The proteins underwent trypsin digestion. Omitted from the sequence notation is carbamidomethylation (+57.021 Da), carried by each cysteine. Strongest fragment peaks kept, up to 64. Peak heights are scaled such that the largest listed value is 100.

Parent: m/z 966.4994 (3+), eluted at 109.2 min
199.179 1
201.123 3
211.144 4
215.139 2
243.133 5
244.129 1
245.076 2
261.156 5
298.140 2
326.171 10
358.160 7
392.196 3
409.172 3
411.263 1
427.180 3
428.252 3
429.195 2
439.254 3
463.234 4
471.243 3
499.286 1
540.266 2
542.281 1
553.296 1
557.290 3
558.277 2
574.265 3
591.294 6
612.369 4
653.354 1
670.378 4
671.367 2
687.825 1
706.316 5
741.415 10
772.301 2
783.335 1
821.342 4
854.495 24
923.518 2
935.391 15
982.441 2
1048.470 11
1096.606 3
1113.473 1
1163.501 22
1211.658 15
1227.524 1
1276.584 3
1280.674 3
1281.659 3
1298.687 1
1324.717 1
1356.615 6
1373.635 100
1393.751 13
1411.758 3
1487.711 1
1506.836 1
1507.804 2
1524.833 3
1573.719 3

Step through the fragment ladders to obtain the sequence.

Precursor m/z 966.4994 at 3+ works out to 2896.476 Da neutral mass.

The y series goes from the C-terminus, and its starting value is water plus a proton (19.018):
y2 261.156: +242.138 = possibly E + L/I, or K + N
y3 392.196: +131.040 = M
y4 463.234: +71.038 = A
y5 591.294: +128.060 = Q
y6 706.316: +115.022 = D
y7 821.342: +115.026 = D
y8 935.391: +114.049 = N
y9 1048.470: +113.079 = L/I
y10 1163.501: +115.031 = D
y11 1276.584: +113.083 = L/I
y12 1373.635: +97.051 = P
Interval from the last y ion to the full peptide (MH+): 1523.85 = residues left unassigned

Starting from a proton (1.007), the b series reads from the N-terminus:
b? 428.252: +427.245 = residues left unassigned
b? 499.286: +71.034 = A
b? 612.369: +113.083 = L/I
b? 741.415: +129.046 = E
b? 854.495: +113.080 = L/I
b? 1096.606: +242.111 = possibly E + L/I, or N + Q
b? 1324.717: +228.111 = possibly D + L/I, or E + V, or M + P
b? 1411.758: +87.041 = S
b? 1524.833: +113.075 = L/I

That gives [gap 427.245]ALEL[gap 242.111][gap 228.111]SLPLDLNDDQAM[gap 242.138]; these steps do not settle the rest. Read L as L or I.

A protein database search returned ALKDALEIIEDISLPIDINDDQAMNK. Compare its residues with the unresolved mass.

427.245: ALKD, 427.243 by calculation
242.111: IE, 242.127 by calculation
228.111: DI, 228.111 by calculation
242.138: NK, 242.138 by calculation
Peptide mass: 2896.474 Da (calculated).

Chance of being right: 99%
Peak identities: int IS 201.123, int LP 211.144, int LE-CO 215.139, int LE 243.133, y2-NH3 244.129, int ED 245.076, y2 261.156, int PID 326.171, int IED 358.160, y3 392.196, int ISLP 411.263, b4 428.252, int DALE 429.195, int LPID 439.254, y4 463.234, int IIED 471.243, b5 499.286, int PIDIN 553.296, y5-NH3 574.265, y5 591.294, b6 612.369, y6 706.316, b7 741.415, y7 821.342, b8 854.495, y8 935.391, y9 1048.470, b10 1096.606, y10 1163.501, b11 1211.658, y11 1276.584, b12 1324.717, y12-NH3 1356.615, y12 1373.635, b13-H2O 1393.751, b13 1411.758, b14-H2O 1506.836, b14-NH3 1507.804, b14 1524.833